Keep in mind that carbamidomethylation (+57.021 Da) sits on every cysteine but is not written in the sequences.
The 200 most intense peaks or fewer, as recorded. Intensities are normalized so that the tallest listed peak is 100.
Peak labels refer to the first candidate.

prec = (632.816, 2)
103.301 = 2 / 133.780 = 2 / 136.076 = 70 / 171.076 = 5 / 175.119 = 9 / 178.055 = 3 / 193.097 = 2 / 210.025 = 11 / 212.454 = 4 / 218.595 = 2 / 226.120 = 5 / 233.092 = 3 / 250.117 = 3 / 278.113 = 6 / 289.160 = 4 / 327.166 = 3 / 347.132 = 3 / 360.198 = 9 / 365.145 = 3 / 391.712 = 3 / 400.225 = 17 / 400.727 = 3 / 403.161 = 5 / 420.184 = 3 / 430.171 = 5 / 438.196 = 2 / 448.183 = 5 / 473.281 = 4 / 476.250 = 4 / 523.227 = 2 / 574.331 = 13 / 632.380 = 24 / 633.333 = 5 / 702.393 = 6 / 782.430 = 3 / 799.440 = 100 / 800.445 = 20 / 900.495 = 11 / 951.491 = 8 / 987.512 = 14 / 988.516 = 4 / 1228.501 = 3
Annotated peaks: y1+ +R (175.119); y2+ +N (289.160); y3+ +A (360.198); y4+ +L (473.281); y5+ +T (574.331); y6+ +Q (702.393); y7+ +P (799.440); y7++ (400.225); y8+ +T (900.495); y9+ +S (987.512); b3+ +GGY (278.113); b4+ +S (365.145); y7-NH3++ (391.712); b4-H2O+ (347.132); b5-H2O+ (448.183); a3+ (250.117); int PQ (226.120); int TPQ (327.166); immonium Y (136.076); y7++ isotope (400.727); y7+ isotope (800.445); y9+ isotope (988.516)
Putative peptide: GGYSTPQTLANR
Confidence: 99%
Modifications: none
Chemical formula: C53H85N17O19
Calculated monoisotopic mass: 1263.6208 Da
Explained intensity: 76%
Bond coverage: 9 of 11
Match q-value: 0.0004
Residues the ladder does not order: G1-Y3

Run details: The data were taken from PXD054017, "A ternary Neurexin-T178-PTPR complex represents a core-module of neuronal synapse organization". The study covers Mus musculus and Rattus norvegicus. Proteolytic enzyme: trypsin.